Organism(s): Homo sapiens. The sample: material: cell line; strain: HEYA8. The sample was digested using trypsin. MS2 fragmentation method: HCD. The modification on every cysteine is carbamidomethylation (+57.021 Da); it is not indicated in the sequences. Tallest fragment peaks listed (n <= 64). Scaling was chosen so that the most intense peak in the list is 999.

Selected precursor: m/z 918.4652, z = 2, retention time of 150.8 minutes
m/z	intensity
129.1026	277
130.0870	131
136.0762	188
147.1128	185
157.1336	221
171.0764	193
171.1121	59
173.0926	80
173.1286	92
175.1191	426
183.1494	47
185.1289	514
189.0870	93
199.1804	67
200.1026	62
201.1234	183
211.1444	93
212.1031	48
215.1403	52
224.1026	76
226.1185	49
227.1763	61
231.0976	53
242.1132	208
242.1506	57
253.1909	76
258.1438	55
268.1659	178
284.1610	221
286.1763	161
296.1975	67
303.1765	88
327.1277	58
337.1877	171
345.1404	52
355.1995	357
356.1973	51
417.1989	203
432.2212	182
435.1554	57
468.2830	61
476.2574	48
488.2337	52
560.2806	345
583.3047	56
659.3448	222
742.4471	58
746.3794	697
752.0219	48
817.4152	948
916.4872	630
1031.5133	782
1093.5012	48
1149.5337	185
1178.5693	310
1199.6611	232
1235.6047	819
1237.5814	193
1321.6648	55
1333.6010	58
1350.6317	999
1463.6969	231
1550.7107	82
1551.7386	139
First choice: IATSLDGFDVASVQQ(deam)QR
Match probability: 85%
Lower-ranked matches: IATSLDGFDVASVQQQ(deam)R 10%
PTMs: deamidation on Q15 | Bond coverage: 14 of 16
Interpreted peaks for the first candidate: 157.1336 [a2], 171.0764 [TS-H2O internal], 171.1121 [VA internal], 173.0926 [AT internal], 173.1286 [SL-CO internal], 175.1191 [y1], 185.1289 [b2], 189.0870 [TS internal], 201.1234 [SL internal], 258.1438 [VAS internal], 268.1659 [b3-H2O], 286.1763 [b3], 303.1765 [y2], 355.1995 [b4-H2O], 417.1989 [TSLD internal], 432.2212 [y3], 468.2830 [b5-H2O], 560.2806 [y4], 583.3047 [b6-H2O], 659.3448 [y5], 746.3794 [y6], 817.4152 [y7], 916.4872 [y8], 1031.5133 [y9], 1178.5693 [y10], 1235.6047 [y11], 1333.6010 [y12-NH3], 1350.6317 [y12]